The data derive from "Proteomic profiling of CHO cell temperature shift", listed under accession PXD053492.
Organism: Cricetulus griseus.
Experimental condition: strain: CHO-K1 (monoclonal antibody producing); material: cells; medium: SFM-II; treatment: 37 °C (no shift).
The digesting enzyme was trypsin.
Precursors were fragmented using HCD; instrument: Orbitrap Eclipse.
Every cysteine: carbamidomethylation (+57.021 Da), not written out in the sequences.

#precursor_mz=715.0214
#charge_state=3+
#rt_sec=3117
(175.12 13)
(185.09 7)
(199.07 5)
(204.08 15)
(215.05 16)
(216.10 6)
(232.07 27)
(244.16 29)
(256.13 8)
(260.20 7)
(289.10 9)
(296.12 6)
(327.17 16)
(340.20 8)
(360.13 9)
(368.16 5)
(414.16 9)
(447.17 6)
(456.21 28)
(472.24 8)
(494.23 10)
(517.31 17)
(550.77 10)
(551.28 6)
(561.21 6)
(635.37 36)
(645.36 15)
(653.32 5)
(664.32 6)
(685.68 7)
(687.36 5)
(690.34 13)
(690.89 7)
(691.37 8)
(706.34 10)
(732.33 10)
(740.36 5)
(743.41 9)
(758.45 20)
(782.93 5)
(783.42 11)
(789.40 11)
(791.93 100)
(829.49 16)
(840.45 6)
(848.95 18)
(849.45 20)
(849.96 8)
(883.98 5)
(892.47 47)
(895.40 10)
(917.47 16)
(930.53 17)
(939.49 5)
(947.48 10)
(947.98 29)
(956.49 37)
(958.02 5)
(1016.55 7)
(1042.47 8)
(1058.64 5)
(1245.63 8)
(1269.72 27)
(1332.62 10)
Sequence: ACQSNPSEPNKTALQSALAR (prob. 99%)
Monoisotopic mass: 2142.0488 Da
Error: -3.0 ppm
Bond coverage: 12 of 19
Observed mass: 2142.042 Da
Stretches of unproven order: A1-C2, S7-E8, P9-K11, S16-A19
Marked peaks: y1 at 175.12 | y5 at 517.31 | y6 at 645.36 | y7 at 758.45 | y8 at 829.49 | y9 at 930.53 | y12 at 1269.72 | y12²⁺ at 635.37 | y14²⁺ at 743.41 | y15²⁺ at 791.93 | y16²⁺ at 848.95 | y17²⁺ at 892.47 | y18²⁺ at 956.49 | b2 at 232.07 | b3 at 360.13 | b4 at 447.17 | b5 at 561.21 | y13-H2O²⁺ at 690.89 | y13-NH3²⁺ at 691.37 | y15-H2O²⁺ at 782.93 | y15-NH3²⁺ at 783.42 | y18-NH3²⁺ at 947.98 | a2 at 204.08 | PS internal at 185.09 | QS internal at 216.10 | CQ internal at 289.10 | PNK internal at 340.20 | PSEPNK internal at 653.32 | y16²⁺ M+1 at 849.45